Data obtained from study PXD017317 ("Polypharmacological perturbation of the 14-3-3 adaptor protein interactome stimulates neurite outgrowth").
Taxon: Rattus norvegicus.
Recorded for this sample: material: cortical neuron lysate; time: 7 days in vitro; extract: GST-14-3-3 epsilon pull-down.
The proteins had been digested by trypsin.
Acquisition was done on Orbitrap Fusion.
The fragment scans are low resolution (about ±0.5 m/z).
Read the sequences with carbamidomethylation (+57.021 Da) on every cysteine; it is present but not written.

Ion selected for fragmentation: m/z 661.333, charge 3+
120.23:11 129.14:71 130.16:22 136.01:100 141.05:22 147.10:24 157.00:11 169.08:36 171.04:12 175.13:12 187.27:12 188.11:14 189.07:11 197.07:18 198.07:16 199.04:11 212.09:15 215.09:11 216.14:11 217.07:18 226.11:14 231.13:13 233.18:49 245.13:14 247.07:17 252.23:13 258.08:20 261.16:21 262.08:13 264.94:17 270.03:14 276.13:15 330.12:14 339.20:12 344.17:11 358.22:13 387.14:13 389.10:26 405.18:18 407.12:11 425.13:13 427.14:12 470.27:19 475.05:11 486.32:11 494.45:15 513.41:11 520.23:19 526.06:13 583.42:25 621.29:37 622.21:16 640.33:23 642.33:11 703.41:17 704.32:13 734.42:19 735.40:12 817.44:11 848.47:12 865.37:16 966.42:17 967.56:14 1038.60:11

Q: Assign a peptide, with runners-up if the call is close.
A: STKPVFTSPATMLTDEEK 99%

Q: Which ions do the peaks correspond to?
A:
y1: 147.10
y2: 276.13
y3: 405.18
y4: 520.23
y5: 621.29
y6: 734.42
y7: 865.37
y8: 966.42
b8: 848.47
y1-18: 129.14
y3-18: 387.14
b2-18: 171.04
b6-18: 642.33
y5 isotope: 622.21

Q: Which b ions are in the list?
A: b8.

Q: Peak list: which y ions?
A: y1, y2, y3, y4, y5, y6, y7 and y8.

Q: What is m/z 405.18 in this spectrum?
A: m/z 405.18 is assigned as y3, that is, the last 3 residues (EEK), charge 1+.

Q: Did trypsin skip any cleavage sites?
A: No site was missed.